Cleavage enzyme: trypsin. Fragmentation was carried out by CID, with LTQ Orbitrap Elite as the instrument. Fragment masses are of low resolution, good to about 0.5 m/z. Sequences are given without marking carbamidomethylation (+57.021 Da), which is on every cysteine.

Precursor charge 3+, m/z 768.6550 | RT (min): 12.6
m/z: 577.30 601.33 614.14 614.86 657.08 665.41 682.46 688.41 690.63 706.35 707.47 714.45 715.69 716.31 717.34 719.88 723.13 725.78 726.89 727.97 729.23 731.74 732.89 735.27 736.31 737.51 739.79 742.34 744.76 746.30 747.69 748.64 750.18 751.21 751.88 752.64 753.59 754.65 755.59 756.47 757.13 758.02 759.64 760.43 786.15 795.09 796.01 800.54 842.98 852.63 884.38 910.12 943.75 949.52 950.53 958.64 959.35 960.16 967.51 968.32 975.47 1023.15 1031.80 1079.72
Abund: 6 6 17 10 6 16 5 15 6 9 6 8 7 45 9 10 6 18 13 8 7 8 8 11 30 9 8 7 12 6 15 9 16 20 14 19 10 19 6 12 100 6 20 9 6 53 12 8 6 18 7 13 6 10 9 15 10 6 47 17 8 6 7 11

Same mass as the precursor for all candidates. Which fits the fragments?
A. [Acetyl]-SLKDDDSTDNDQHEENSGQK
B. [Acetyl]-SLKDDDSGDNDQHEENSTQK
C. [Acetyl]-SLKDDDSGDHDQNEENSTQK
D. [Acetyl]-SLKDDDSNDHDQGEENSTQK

C
Matches (b and y ions) = 12 for A, 15 for B, 17 for C and 12 for D.

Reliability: 99%
Fragment ions:
577.30  y(5)
601.33  b(5)
665.41  y(11)(2+)
706.35  y(6)
716.31  b(6)
717.34  b(6) 13C
735.27  b(13)(2+)
795.09  y(14)(2+)
852.63  y(15)(2+)
910.12  y(16)(2+)
949.52  y(8)
967.51  y(17)(2+)
975.47  b(9)